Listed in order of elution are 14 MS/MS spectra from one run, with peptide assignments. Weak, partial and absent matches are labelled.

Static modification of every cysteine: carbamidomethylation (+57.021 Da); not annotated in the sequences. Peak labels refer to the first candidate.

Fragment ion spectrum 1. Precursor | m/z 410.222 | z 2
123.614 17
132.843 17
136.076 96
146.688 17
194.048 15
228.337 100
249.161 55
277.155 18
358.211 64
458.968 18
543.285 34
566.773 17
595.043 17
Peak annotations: none made
Suggested sequence: none found

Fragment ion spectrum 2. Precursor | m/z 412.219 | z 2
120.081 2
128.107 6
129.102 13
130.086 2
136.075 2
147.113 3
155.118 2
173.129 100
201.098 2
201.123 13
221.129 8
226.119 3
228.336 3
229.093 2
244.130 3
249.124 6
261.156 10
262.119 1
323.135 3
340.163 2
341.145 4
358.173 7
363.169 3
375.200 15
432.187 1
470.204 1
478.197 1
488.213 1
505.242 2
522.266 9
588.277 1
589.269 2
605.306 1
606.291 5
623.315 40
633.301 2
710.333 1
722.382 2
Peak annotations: imm(F) (120.081); y1-H2O (129.102); y1-NH3 (130.086); y1 (147.113); a2 (173.129); int NN-CO (201.098); b2 (201.123); int TF-CO (221.129); int NN (229.093); y2-NH3 (244.130); int TF (249.124); y2 (261.156); int FN (262.119); y3-NH3 (358.173); int TFN (363.169); y3 (375.200); y4-NH3 (505.242); y4 (522.266); y5-H2O (605.306); y5-NH3 (606.291); y5 (623.315); y6 (722.382)
Suggested sequence: TVTFNNK
Chance of being right: 99%
Elemental formula: C36H58N10O12
Theoretical neutral mass: 822.4236 Da
Share of listed intensity explained: 87%
From protein: PilA1 (pilA1, D4P891)
Position in protein: 101-107
Cleavage: one end was not made by the enzyme
Residues whose order the peaks leave open: none

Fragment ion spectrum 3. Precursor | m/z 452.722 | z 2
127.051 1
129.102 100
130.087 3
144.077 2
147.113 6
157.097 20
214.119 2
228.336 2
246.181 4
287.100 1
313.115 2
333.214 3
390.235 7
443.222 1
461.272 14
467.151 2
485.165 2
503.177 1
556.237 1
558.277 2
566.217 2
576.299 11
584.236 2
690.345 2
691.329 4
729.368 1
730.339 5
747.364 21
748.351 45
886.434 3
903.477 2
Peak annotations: a2 (129.102); y1-NH3 (130.087); y1 (147.113); b2 (157.097); b3 (214.119); y2 (246.181); y3 (333.214); y4 (390.235); y5 (461.272); y6 (576.299); y7 (691.329); y8-H2O (730.339); y8 (748.351)
Suggested sequence: GVGN[Deamidated]DAGSVK
Chance of being right: 99%
Elemental formula: C36H61N11O16
Theoretical neutral mass: 903.4298 Da
Share of listed intensity explained: 81%
From protein: PilA1 (pilA1, D4P893)
Position in protein: 120-129
Residues whose order the peaks leave open: G1-V2

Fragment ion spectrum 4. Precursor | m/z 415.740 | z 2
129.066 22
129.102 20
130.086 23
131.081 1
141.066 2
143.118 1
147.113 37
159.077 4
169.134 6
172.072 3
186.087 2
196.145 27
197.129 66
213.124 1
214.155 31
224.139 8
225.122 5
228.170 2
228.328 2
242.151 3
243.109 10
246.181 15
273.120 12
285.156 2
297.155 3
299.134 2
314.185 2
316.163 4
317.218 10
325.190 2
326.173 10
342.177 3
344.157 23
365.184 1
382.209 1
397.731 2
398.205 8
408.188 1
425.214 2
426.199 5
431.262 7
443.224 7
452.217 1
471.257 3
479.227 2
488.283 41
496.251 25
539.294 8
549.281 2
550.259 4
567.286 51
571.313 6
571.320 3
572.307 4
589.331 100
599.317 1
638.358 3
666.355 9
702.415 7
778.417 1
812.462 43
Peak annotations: y1-H2O (129.102); y1-NH3 (130.086); int TG-CO (131.081); int TG-H2O (141.066); y1 (147.113); int TG (159.077); int GN (172.072); int NA (186.087); a2 (214.155); b2-H2O (224.139); b2-NH3 (225.122); y2-H2O (228.170); b2 (242.151); int GNA (243.109); y2 (246.181); int TGN (273.120); int NAV (285.156); y3 (317.218); b3-H2O (325.190); b3-NH3 (326.173); int GNAV (342.177); int TGNA (344.157); b4-H2O (382.209); y4 (431.262); y5-NH3 (471.257); y5 (488.283); b5-H2O (496.251); b6-H2O (567.286); y6-H2O (571.320); y6-NH3 (572.307); y6 (589.331); b7-H2O (666.355); y7 (702.415)
Suggested sequence: QITGNAVK
Chance of being right: 99%
Elemental formula: C35H63N11O12
Theoretical neutral mass: 829.4658 Da
Share of listed intensity explained: 67%
From protein: PilA1 (pilA1, B6SE73)
Position in protein: 78-85
Cleavage: one end was not made by the enzyme
Residues whose order the peaks leave open: none

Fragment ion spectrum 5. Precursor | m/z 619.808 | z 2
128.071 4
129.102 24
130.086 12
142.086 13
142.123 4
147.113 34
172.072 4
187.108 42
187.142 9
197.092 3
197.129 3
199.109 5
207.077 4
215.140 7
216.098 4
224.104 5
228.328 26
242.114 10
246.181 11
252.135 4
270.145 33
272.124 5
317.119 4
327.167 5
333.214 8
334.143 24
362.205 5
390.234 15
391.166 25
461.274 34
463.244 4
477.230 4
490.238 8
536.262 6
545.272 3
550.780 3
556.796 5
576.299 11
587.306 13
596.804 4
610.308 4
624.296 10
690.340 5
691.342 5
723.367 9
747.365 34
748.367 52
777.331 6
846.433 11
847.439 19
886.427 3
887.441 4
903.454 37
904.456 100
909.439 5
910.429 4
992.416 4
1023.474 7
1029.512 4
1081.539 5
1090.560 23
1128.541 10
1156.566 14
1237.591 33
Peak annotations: y1-H2O (129.102); y1-NH3 (130.086); y1 (147.113); a2 (187.142); b2-H2O (197.129); b2 (215.140); y3 (362.205); y4 (477.230); parent-H2O++ (610.308); y5 (624.296); y6 (723.367); y8 (909.439); y9 (1023.474)
Suggested sequence: LTNGEVFDTNK as its M+1 isotope
Chance of being right: 90%
Elemental formula: C53H84N14O20
Theoretical neutral mass: 1236.5986 Da
Share of listed intensity explained: 15%
From protein: Peptidyl-prolyl cis-trans isomerase (fkpA, A0AAX2J548)
Position in protein: 174-184
Residues whose order the peaks leave open: L1-T2, G4-E5, T9-N10

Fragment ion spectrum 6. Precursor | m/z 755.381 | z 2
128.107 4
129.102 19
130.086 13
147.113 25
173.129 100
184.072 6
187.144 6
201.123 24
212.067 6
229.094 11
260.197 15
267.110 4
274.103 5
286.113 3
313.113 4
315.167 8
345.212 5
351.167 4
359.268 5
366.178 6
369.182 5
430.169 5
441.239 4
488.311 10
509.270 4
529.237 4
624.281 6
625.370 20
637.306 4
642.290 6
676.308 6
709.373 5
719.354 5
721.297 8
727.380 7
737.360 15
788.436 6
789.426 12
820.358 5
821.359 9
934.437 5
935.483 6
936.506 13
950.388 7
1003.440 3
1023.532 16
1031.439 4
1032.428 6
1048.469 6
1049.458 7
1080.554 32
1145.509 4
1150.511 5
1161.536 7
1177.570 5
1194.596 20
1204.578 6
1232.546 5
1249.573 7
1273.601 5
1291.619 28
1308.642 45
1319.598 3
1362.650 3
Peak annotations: y1-H2O (129.102); y1-NH3 (130.086); y1 (147.113); a2 (173.129); b2 (201.123); y2 (260.197); int HE (267.110); b3 (315.167); y3 (359.268); int HEV (366.178); y4 (488.311); y5 (625.370); y6 (788.436); y7 (935.483); b9-H2O (1003.440); y10-NH3 (1177.570); y10 (1194.596); b11-NH3 (1232.546); b11 (1249.573); y11-NH3 (1291.619); y11 (1308.642); b12 (1362.650)
Suggested sequence: SINN[Deamidated]GSFYHEVIK as its M+1 isotope
Chance of being right: 90%
Elemental formula: C68H101N17O22
Theoretical neutral mass: 1507.7307 Da
Share of listed intensity explained: 56%
Residues whose order the peaks leave open: S1-I2, N4-S6

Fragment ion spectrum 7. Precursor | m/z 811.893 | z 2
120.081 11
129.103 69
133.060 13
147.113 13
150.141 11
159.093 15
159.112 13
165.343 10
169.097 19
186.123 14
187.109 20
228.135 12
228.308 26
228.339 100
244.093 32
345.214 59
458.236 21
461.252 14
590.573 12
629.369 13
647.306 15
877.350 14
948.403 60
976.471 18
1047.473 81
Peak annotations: imm(F) (120.081); a2 (129.103); b3 (228.135); b5-H2O (458.236); y4 (461.252); y6 (647.306); y8 (877.350); y9 (948.403); y10 (1047.473)
Suggested sequence: VGAFTVVADDADTANR as its M+1 isotope
Chance of being right: 85%
Elemental formula: C68H108N20O26
Theoretical neutral mass: 1620.7744 Da
Share of listed intensity explained: 43%
From protein: Aminotransferase (aspC, A0AAX2J2U6)
Position in protein: 256-271
Residues whose order the peaks leave open: V1-A3, F4-V6, A11-D12, T13-R16

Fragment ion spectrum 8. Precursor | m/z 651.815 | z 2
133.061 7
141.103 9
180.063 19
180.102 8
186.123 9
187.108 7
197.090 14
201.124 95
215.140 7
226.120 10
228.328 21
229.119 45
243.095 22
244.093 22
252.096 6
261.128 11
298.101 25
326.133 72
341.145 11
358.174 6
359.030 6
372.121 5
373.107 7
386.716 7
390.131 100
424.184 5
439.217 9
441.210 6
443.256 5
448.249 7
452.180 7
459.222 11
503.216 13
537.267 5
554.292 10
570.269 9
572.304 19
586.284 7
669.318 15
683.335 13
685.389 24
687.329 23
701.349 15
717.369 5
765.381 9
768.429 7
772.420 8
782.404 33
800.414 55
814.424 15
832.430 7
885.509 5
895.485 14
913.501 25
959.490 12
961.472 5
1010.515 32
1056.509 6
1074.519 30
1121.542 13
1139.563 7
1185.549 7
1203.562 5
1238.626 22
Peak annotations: y1 (133.061); a2 (201.124); b2 (229.119); b3-H2O (326.133); y7 (959.490); y8-H2O (1056.509); y8 (1074.519); y9-H2O (1185.549); y9 (1203.562)
Suggested sequence: VEDWIHAYRN
Chance of being right: 60%

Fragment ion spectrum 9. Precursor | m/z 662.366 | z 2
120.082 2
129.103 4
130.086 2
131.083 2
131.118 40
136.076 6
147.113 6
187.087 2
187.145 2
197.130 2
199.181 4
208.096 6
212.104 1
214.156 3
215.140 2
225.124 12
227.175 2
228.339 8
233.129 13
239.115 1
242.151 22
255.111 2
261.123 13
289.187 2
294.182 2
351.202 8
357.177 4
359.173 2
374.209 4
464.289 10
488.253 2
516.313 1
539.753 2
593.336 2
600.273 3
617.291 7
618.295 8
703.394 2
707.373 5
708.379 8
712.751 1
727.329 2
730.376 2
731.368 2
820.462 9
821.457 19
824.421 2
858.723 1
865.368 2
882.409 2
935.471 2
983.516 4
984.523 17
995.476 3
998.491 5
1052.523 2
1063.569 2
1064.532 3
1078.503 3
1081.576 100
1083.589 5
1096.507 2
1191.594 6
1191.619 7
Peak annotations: imm(F) (120.082); y1-H2O (129.103); y1-NH3 (130.086); imm(Y) (136.076); y1 (147.113); a2 (214.156); b2-NH3 (225.124); b2 (242.151); y2 (294.182); y3 (351.202); int LNE (357.177); int PYL (374.209); y4 (464.289); int PYLN (488.253); y5 (593.336); int PYLNE (617.291); int PYLNE iso1 (618.295); y6 (707.373); y6 iso1 (708.379); int PYLNEI (730.376); y7 (820.462); y8 (983.516); y8 iso1 (984.523); y10-NH3 (1191.594)
Suggested sequence: LQPYLNEIGFK as its M+2 isotope
Chance of being right: 99%
Elemental formula: C63H96N14O17
Theoretical neutral mass: 1320.7078 Da
Share of listed intensity explained: 35%
From protein: Cyclolysin (cya, A0AAX2J0F3)
Position in protein: 229-239
Residues whose order the peaks leave open: L1-Q2

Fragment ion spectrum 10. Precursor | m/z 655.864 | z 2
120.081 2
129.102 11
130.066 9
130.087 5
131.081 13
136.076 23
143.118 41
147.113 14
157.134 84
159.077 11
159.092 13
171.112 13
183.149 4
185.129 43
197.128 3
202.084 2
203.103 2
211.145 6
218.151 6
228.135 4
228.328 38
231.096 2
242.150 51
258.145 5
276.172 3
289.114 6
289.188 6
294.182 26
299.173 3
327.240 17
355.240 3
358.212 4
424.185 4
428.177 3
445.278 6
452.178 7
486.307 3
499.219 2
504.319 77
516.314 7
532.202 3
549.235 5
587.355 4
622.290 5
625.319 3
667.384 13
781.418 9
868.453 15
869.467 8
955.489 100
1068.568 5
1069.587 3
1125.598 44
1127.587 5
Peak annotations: imm(F) (120.081); y1-H2O (129.102); y1-NH3 (130.087); imm(Y) (136.076); int LG-CO (143.118); y1 (147.113); a2 (157.134); int LG (171.112); int PI-CO (183.149); b2 (185.129); int SN (202.084); int PI (211.145); b3 (242.150); int GIS (258.145); y2-H2O (276.172); int SSN (289.114); y2 (294.182); a4 (327.240); b4 (355.240); int PIF (358.212); int SSNY (452.178); y4-H2O (486.307); y4 (504.319); y5 (667.384); y6 (781.418); y7 (868.453); y8 (955.489); y9 (1068.568); y10 (1125.598)
Suggested sequence: ALGISSNYPIFK as its M+1 isotope
Chance of being right: 99%
Elemental formula: C62H96N14O17
Theoretical neutral mass: 1308.7078 Da
Share of listed intensity explained: 79%
From protein: Serralysin (NCTC10529_01671, A0AAX2J4U5)
Position in protein: 7-18
Residues whose order the peaks leave open: A1-L2, P9-I10

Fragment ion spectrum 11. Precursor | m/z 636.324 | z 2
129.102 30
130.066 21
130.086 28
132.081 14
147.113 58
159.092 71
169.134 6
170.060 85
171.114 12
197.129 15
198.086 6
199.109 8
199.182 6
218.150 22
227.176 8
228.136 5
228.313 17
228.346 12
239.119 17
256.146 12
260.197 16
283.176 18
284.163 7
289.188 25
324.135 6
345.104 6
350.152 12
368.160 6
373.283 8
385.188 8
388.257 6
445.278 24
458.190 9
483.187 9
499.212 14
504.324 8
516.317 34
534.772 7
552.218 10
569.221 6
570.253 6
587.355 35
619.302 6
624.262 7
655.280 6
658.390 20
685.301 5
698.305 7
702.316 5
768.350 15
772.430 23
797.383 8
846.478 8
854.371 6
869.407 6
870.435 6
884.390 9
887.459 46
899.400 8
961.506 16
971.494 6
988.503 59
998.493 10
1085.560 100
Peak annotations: y1-H2O (129.102); y1-NH3 (130.086); y1 (147.113); imm(W) (159.092); int VA (171.114); int PT (199.109); y2 (218.150); int AGV (228.136); a2 (256.146); y3 (289.188); b3 (385.188); y4 (388.257); y5 (445.278); y6 (516.317); y12-NH3++ (534.772); int PTDNAA (570.253); y7 (587.355); y8 (658.390); b6 (685.301); y9 (772.430); y10-NH3 (870.435); b9 (884.390); y10 (887.459); y11 (988.503); y12 (1085.560)
Suggested sequence: WPTDNAAAGVAAK
Chance of being right: 99%
Elemental formula: C56H86N16O18
Theoretical neutral mass: 1270.6306 Da
Share of listed intensity explained: 59%
From protein: PilA1 (pilA1, B6SE73)
Position in protein: 64-76
Cleavage: one end was not made by the enzyme
Residues whose order the peaks leave open: none

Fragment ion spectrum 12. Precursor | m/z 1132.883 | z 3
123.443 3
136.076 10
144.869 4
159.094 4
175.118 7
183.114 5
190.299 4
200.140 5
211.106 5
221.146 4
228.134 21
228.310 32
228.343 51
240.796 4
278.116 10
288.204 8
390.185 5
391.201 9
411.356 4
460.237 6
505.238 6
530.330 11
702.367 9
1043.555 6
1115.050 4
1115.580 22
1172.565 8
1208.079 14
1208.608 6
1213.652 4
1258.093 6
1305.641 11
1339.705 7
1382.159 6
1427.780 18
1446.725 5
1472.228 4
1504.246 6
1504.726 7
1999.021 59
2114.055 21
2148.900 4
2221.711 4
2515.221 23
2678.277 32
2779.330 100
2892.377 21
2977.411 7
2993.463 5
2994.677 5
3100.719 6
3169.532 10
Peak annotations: imm(Y) (136.076); y1 (175.118); a2 (200.140); b2-NH3 (211.106); b2 (228.134); y2 (288.204); b3 (391.201); b4 (505.238); y4 (530.330); y6 (702.367); y9 (1043.555); y11 (1213.652); y13 (1427.780); y19 (1999.021); y20 (2114.055)
Suggested sequence: LNYNITYTANNN[Deamidated]GRGEGDITGLNQVGDIELR as its M+1 isotope
Chance of being right: 75%
Could also be: LNYNITYTAN[Deamidated]NNGRGEGDITGLNQVGDIELR as its M+1 isotope, probability 5%; LNYNITYTANN[Deamidated]NGRGEGDITGLNQVGDIELR as its M+1 isotope, probability 5%
From protein: Factor H binding protein-like C-terminal domain-containing protein (NCTC10529_01327, A0AAX2J5H2)
Position in protein: 242-272

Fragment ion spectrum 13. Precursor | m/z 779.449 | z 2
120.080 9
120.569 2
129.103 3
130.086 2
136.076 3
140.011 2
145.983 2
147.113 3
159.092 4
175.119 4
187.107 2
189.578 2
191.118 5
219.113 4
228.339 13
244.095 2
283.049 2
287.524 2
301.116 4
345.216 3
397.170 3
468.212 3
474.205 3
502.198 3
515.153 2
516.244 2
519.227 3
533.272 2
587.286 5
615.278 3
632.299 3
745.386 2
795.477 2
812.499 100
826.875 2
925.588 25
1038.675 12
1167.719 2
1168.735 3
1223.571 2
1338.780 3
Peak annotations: imm(F) (120.080); y1 (175.119); a2 (191.118); b2 (219.113); int NE (244.095); int GNE (301.116); b5-NH3 (502.198); b5 (519.227); b6-NH3 (615.278); b6 (632.299); b7 (745.386); y8-NH3 (795.477); y8 (812.499); y9 (925.588); y10 (1038.675); y11 (1167.719); y13 (1338.780)
Suggested sequence: AFGNELIPAGSIIVR as its M+1 isotope
Chance of being right: 90%
Elemental formula: C71H117N19O20
Theoretical neutral mass: 1555.8722 Da
Share of listed intensity explained: 72%
From protein: Large ribosomal subunit protein bL27 (rpmA, A0AAX2J249)
Position in protein: 25-39
Residues whose order the peaks leave open: A1-F2, G3-N4, P8-V14

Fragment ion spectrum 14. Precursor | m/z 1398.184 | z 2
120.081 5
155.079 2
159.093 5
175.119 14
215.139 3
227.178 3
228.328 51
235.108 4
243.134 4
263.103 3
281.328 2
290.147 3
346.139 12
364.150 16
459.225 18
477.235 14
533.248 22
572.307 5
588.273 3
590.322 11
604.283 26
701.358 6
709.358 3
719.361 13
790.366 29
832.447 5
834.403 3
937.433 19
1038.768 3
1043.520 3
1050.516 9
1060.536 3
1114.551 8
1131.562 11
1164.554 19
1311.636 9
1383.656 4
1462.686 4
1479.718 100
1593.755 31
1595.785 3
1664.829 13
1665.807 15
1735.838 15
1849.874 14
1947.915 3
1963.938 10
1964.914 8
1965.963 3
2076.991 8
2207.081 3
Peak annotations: imm(F) (120.081); imm(W) (159.093); y1 (175.119); int TL (215.139); int LL (227.178); a2 (235.108); int LE (243.134); b2 (263.103); y2 (290.147); b3-H2O (346.139); b3 (364.150); b4-H2O (459.225); b4 (477.235); y4 (533.248); b5-H2O (572.307); b5 (590.322); y5 (604.283); b6-H2O (701.358); b6 (719.361); y6 (790.366); b7 (832.447); y7 (937.433); b9-NH3 (1043.520); y8 (1050.516); b9 (1060.536); b10-NH3 (1114.551); b10 (1131.562); y9 (1164.554); y10 (1311.636); y12-NH3 (1462.686); y12 (1479.718); y13 (1593.755); y15 (1735.838); y16 (1849.874); y17 (1963.938); y18 (2076.991)
Suggested sequence: DFTLLELNNAANPAFNLFWAGWDR
Chance of being right: 99%
Elemental formula: C131H183N33O36
Theoretical neutral mass: 2794.3503 Da
Share of listed intensity explained: 80%
From protein: Protease 1 (P15636)
Position in protein: 318-341
Cleavage: one end was not made by the enzyme
Residues whose order the peaks leave open: D1-F2, P13-A14, G21-W22

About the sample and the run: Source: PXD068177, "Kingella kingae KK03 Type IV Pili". Species: Kingella kingae PYKK081. Proteomic identification of proteins in purified type IV pili from wild-type Kingella kingae strain KK03, used to find the minor pilins that make up the pilus. A single pilus preparation was analysed; the rest of the study used genetics, adherence, motility and transformation assays. Pili sheared from plate-grown bacteria, ultracentrifuged and ammonium sulfate precipitated; PreOmics iST in-solution LysC/trypsin digestion; nano UPLC on Orbitrap Exploris 480, data-dependent acquisition; MaxQuant search. Recorded for this sample: strain: KK03; genotype: wild type; material: purified type IV pili; medium: chocolate agar. Digestion protease: trypsin. Source instrument: Orbitrap Exploris 480.